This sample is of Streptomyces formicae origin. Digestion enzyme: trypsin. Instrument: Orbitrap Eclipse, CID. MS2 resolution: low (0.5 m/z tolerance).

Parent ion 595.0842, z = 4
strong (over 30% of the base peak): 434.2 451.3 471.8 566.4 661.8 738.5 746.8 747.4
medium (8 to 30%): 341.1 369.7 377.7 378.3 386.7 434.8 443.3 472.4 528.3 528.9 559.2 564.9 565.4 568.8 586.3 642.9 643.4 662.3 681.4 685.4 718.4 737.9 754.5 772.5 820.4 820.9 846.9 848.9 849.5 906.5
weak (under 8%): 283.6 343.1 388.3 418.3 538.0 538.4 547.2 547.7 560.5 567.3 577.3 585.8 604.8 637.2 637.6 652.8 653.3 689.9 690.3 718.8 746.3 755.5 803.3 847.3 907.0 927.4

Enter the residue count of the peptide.
16 residues long.

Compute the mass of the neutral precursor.
The calculation (m/z − 1.00728) × 4 returns 2376.308 Da.

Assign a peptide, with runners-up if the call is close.
[TMTpro]-LPAVSLGLWHNFGDDK[TMTpro] (0.99)

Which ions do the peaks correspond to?
mz,ion
283.6,y2^2
369.7,y4^2
418.3,b1
443.3,y5^2 or b6^2
451.3,y1
471.8,b7^2
528.3,b8^2
566.4,y2
567.3,y2 13C
568.8,y7^2
586.3,b3
661.8,y8^2
681.4,y3
685.4,b4
689.9,b10^2
718.4,y9^2
737.9,b11-H2O^2 or y10-H2O^2
738.5,y4
746.8,y10^2 or b11^2
754.5,b5-H2O
755.5,b5-H2O 13C
772.5,b5
803.3,y11^2
820.4,b12^2
846.9,y12^2
849.5,b13^2
906.5,b14^2

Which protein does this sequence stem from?
Putative ion channel subunit (KY5_5152c, A0A291QED4), residues 39 to 54.

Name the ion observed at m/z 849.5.
mz=849.5; ion=b13^2; description=the first 13 residues (LPAVSLGLWHNFG), charge 2+

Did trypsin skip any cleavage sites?
Missed sites: 0.

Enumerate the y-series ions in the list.
y1, y2, y3, y4, y7, y8, y9, y11 and y12.